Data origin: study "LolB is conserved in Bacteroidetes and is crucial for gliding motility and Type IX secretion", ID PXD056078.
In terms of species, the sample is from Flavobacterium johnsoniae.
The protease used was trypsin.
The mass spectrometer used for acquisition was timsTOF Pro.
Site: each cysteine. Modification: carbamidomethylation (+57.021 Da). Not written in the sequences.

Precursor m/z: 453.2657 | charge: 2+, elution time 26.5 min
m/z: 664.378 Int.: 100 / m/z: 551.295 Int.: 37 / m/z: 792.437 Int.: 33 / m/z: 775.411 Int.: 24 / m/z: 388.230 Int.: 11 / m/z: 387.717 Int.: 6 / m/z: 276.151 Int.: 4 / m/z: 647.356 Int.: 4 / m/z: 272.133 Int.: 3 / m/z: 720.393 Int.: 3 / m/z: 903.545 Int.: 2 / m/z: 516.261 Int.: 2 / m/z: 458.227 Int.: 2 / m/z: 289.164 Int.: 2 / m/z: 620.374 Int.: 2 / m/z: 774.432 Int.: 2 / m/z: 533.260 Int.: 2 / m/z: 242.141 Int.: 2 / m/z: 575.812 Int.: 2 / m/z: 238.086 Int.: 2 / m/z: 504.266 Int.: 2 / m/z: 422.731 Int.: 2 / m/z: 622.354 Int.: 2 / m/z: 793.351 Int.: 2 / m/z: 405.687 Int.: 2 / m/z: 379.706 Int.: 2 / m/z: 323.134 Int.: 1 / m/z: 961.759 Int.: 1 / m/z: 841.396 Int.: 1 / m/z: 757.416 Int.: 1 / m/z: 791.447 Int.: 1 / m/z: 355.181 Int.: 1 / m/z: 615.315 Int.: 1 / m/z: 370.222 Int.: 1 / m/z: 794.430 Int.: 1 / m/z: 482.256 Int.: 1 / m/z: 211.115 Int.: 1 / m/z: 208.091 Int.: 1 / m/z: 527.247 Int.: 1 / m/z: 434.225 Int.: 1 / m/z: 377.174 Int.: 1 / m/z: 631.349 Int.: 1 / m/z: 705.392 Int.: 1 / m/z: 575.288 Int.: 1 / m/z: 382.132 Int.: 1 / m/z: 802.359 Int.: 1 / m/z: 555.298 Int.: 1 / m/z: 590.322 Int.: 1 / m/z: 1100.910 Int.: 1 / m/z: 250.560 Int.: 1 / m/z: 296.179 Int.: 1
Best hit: IQLYVNR (very high)
PTMs: none | Elemental formula: C41H68N12O11 | Matched intensity: 76% | Bond coverage: 5 of 6 | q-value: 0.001 | Source protein: Lysine--tRNA ligase (lysS, A0A1M6S5N8) | Neutral mass: 904.517 Da
Explained peaks: 272.133 y2-NH3; 276.151 y4(2+); 289.164 y2; 370.222 y3-H2O; 388.230 y3; 551.295 y4; 647.356 y5-NH3; 664.378 y5; 775.411 y6-NH3; 792.437 y6